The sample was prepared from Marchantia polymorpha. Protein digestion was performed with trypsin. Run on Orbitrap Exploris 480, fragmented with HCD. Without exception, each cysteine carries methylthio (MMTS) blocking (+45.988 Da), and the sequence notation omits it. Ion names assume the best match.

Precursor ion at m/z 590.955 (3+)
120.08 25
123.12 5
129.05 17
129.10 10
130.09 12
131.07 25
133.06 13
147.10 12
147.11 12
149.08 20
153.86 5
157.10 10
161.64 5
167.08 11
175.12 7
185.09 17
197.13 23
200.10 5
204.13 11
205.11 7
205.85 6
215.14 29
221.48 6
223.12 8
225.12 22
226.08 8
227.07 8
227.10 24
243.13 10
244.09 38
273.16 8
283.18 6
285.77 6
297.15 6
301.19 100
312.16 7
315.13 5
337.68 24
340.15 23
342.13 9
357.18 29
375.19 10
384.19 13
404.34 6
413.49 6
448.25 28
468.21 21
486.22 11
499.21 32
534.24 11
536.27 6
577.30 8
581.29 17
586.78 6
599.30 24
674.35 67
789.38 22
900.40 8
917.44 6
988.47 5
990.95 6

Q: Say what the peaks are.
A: 147.11 y1 | 204.13 y2 | 301.19 y3 | 448.25 y4 | 577.30 y5 | 674.35 y6 | 337.68 y6^2 | 789.38 y7 | 917.44 y8 | 988.47 y9 | 586.78 y11^2 | 243.13 b2 | 486.22 b4 | 599.30 b5 | 129.10 y1-H2O | 130.09 y1-NH3 | 283.18 y3-H2O | 900.40 y8-NH3 | 225.12 b2-H2O | 340.15 b3-H2O | 468.21 b4-H2O | 581.29 b5-H2O | 215.14 a2 | 157.10 int PS-CO | 167.08 int PS-H2O | 185.09 int PS | 200.10 int AQ | 227.10 int PE | 244.09 int DQ | 315.13 int AQD | 342.13 int DPE | 357.18 int LDQ | 384.19 int PSAQ | 499.21 int PSAQD | 120.08 imm(F)

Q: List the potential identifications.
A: ELDQLPSAQDPEFPGK (confidence 99%)

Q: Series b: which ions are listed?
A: b2, b4 and b5.